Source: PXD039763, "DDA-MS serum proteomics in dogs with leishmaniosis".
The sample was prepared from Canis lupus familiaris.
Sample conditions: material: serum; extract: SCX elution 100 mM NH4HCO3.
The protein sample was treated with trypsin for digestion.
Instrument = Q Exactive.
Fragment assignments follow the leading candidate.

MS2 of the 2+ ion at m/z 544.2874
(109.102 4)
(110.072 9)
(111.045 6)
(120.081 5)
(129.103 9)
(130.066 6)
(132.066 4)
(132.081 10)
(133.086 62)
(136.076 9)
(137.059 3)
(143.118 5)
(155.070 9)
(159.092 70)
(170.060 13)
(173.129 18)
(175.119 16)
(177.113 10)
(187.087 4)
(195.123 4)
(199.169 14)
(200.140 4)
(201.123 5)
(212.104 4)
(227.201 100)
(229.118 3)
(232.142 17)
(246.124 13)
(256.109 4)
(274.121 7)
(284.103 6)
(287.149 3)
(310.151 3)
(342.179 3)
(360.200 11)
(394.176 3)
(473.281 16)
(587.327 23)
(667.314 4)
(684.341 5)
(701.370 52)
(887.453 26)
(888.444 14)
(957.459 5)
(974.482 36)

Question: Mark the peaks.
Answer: y1 at 175.12; y2 at 232.14; y3 at 360.20; y4 at 473.28; y5 at 587.33; y6 at 701.37; y7 at 887.45; y8 at 974.48; b2 at 201.12; y6-NH3 at 684.34; y8-NH3 at 957.46; a2 at 173.13; int. SW-CO at 246.12; int. SW-H2O at 256.11; int. SW at 274.12; int. NNL at 342.18; imm(W) at 159.09

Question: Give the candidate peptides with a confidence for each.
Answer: {"ISWNNLQGR": "confident"}

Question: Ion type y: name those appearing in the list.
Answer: y1, y2, y3, y4, y5, y6, y7 and y8.

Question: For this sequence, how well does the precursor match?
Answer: Calculation gives m/z 544.2858, hence an error of +2.9 ppm.

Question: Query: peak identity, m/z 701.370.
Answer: Ion y6 is the peak at m/z 701.370: the last 6 residues (NNLQGR), charge 1+.